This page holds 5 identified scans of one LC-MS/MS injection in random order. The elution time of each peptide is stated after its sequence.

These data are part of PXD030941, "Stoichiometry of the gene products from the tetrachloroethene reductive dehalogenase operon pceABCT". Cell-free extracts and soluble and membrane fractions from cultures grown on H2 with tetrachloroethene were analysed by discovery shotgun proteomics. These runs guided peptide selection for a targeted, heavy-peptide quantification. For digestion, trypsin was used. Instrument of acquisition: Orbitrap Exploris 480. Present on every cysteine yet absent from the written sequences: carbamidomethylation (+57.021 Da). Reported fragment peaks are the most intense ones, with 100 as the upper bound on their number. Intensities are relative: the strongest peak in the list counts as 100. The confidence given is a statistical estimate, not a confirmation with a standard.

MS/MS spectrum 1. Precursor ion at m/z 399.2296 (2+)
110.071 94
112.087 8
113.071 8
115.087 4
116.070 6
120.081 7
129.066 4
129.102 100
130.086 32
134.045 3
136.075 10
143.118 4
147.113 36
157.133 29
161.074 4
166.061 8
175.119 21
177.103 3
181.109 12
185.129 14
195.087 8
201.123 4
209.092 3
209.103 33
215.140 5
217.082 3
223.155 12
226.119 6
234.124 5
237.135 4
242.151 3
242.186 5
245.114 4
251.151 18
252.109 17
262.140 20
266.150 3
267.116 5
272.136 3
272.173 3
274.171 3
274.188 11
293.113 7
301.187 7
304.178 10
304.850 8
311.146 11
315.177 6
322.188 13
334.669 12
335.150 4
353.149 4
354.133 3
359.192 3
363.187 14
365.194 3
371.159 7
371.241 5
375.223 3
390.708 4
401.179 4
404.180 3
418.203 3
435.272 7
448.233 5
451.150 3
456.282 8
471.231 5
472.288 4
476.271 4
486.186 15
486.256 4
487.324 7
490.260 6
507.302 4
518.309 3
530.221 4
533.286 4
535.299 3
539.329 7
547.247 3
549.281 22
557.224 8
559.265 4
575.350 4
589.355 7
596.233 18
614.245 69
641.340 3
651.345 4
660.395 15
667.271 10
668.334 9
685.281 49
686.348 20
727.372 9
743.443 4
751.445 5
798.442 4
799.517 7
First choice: HALITDK
Chance of being right: 99%
Annotation: [(147.11, "y1"), (262.14, "y2"), (363.19, "y3"), (476.27, "y4"), (589.36, "y5"), (660.40, "y6"), (209.10, "b2"), (322.19, "b3"), (435.27, "b4"), (651.35, "b6"), (129.10, "y1-H2O"), (130.09, "y1-NH3"), (245.11, "y2-NH3"), (304.18, "b3-H2O"), (518.31, "b5-H2O"), (181.11, "a2"), (110.07, "immonium H")]
Recorded at 33.8 min

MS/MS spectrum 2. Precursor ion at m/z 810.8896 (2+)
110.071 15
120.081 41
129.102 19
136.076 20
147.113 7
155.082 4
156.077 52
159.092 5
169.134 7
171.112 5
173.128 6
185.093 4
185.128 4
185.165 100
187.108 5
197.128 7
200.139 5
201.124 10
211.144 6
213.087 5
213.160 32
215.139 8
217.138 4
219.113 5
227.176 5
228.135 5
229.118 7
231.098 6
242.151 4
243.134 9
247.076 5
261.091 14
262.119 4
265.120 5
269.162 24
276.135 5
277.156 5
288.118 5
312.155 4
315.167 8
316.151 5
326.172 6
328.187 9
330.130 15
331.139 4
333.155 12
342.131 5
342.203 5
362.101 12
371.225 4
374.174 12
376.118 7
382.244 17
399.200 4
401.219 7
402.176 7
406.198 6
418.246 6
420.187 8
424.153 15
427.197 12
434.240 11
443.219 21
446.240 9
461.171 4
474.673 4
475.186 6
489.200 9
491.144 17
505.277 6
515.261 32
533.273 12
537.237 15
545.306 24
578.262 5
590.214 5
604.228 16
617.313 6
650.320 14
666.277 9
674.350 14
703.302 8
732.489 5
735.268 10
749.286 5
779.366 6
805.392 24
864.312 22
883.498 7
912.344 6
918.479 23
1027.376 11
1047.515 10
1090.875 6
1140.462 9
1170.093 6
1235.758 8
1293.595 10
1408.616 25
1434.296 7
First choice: IVDDMELMEYLIH
Chance of being right: 99%
Annotation: [(156.08, "y1"), (269.16, "y2"), (382.24, "y3"), (545.31, "y4"), (674.35, "y5"), (805.39, "y6"), (918.48, "y7"), (1047.52, "y8"), (1293.60, "y10"), (1408.62, "y11"), (213.16, "b2"), (328.19, "b3"), (443.22, "b4"), (703.30, "b6"), (515.26, "y8-H2O 2+"), (185.17, "a2"), (215.14, "internal EL-CO"), (227.18, "internal LI"), (243.13, "internal EL"), (247.08, "internal DM"), (261.09, "internal ME"), (277.16, "internal YL"), (330.13, "internal VDD"), (362.10, "internal DDM"), (374.17, "internal MEL"), (376.12, "internal DME"), (406.20, "internal EYL"), (424.15, "internal MEY"), (461.17, "internal VDDM"), (489.20, "internal DMEL"), (491.14, "internal DDME"), (537.24, "internal LMEY"), (110.07, "immonium H"), (136.08, "immonium Y")]
Recorded at 76.1 min

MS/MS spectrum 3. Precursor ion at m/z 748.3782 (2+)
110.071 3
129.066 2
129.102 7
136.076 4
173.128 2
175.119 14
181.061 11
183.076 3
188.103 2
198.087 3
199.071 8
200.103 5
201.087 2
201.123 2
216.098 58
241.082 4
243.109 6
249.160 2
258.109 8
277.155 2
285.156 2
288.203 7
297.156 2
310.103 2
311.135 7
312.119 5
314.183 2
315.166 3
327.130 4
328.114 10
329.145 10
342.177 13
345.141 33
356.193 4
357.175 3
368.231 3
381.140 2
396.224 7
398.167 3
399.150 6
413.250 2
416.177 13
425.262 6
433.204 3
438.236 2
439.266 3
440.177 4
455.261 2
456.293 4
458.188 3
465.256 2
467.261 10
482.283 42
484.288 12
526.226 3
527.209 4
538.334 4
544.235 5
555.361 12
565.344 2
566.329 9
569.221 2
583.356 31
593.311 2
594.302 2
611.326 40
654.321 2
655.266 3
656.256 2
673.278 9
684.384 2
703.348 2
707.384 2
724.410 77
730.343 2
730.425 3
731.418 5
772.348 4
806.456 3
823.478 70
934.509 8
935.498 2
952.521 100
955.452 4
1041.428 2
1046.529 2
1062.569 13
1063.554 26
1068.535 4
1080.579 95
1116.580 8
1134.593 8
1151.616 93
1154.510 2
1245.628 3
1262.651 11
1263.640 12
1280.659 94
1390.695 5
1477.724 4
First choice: SQEAQEVLEGHLR
Chance of being right: 99%
Annotation: [(175.12, "y1"), (288.20, "y2"), (425.26, "y3"), (482.28, "y4"), (611.33, "y5"), (724.41, "y6"), (823.48, "y7"), (952.52, "y8"), (1080.58, "y9"), (1151.62, "y10"), (1280.66, "y11"), (216.10, "b2"), (345.14, "b3"), (416.18, "b4"), (544.24, "b5"), (673.28, "b6"), (772.35, "b7"), (465.26, "y4-NH3"), (593.31, "y5-H2O"), (594.30, "y5-NH3"), (707.38, "y6-NH3"), (806.46, "y7-NH3"), (934.51, "y8-H2O"), (935.50, "y8-NH3"), (1062.57, "y9-H2O"), (1063.55, "y9-NH3"), (1134.59, "y10-NH3"), (1262.65, "y11-H2O"), (1263.64, "y11-NH3"), (1390.70, "y12-H2O"), (198.09, "b2-H2O"), (199.07, "b2-NH3"), (327.13, "b3-H2O"), (328.11, "b3-NH3"), (398.17, "b4-H2O"), (399.15, "b4-NH3"), (526.23, "b5-H2O"), (527.21, "b5-NH3"), (655.27, "b6-H2O"), (656.26, "b6-NH3"), (188.10, "a2"), (183.08, "internal EA-H2O"), (200.10, "internal AQ"), (201.09, "internal EA"), (258.11, "internal QE"), (311.14, "internal QEA-H2O"), (329.15, "internal QEA"), (357.18, "internal QEV"), (458.19, "internal EAQE"), (110.07, "immonium H")]
Recorded at 50.8 min

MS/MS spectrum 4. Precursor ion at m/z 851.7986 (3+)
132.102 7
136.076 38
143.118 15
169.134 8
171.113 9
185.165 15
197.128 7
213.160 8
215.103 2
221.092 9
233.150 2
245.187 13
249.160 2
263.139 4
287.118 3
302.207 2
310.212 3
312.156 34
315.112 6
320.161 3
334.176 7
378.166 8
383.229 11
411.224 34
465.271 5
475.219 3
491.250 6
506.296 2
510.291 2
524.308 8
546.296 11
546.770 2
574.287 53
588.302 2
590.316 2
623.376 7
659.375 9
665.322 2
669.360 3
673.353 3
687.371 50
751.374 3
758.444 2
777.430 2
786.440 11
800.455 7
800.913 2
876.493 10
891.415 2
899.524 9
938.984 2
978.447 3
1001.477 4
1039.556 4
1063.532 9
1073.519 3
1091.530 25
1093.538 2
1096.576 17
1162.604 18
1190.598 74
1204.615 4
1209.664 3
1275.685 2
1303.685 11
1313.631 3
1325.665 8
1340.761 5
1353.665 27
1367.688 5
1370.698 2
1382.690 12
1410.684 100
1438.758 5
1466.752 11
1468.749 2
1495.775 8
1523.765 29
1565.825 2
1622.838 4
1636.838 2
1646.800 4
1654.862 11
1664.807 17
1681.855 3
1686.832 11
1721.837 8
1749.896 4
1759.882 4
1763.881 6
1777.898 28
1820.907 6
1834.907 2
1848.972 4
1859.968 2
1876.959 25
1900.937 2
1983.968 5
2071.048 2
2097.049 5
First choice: IVPVDVYIPGCPPRPESLVYGLL
Chance of being right: 99%
Annotation: [(132.10, "y1"), (245.19, "y2"), (302.21, "y3"), (465.27, "y4"), (1340.76, "y12"), (1654.86, "y15"), (213.16, "b2"), (310.21, "b3"), (524.31, "b5"), (623.38, "b6"), (786.44, "b7"), (899.52, "b8"), (1876.96, "b17"), (938.98, "b17 2+"), (1636.84, "y15-H2O"), (1162.60, "y21-NH3 2+"), (506.30, "b5-H2O"), (185.17, "a2"), (758.44, "a7"), (1848.97, "a17"), (136.08, "immonium Y")]
Recorded at 77.1 min

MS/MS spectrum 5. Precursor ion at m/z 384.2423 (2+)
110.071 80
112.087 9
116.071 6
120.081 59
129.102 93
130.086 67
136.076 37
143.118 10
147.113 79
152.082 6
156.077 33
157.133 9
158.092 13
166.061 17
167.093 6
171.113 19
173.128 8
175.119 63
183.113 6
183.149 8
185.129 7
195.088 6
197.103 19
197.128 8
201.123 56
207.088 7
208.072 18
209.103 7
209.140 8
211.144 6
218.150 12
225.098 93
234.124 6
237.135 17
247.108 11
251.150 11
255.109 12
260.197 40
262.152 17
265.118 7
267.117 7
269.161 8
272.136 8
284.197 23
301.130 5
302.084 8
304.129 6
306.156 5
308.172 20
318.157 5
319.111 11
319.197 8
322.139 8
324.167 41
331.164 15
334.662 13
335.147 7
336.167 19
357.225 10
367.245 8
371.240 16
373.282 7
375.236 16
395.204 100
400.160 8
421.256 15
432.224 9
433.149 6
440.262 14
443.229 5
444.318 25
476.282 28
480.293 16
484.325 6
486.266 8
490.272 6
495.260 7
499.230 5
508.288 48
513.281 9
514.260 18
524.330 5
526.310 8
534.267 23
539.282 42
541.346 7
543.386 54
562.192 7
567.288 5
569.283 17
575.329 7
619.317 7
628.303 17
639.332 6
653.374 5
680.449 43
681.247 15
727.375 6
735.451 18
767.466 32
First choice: SHVAILK
Chance of being right: 99%
Annotation: [(147.11, "y1"), (260.20, "y2"), (373.28, "y3"), (444.32, "y4"), (543.39, "y5"), (680.45, "y6"), (225.10, "b2"), (324.17, "b3"), (395.20, "b4"), (508.29, "b5"), (129.10, "y1-H2O"), (130.09, "y1-NH3"), (207.09, "b2-H2O"), (306.16, "b3-H2O"), (490.27, "b5-H2O"), (197.10, "a2"), (480.29, "a5"), (375.24, "parent-H2O 2+"), (284.20, "internal VAI"), (308.17, "internal HVA"), (421.26, "internal HVAI"), (110.07, "immonium H")]
Recorded at 40.0 min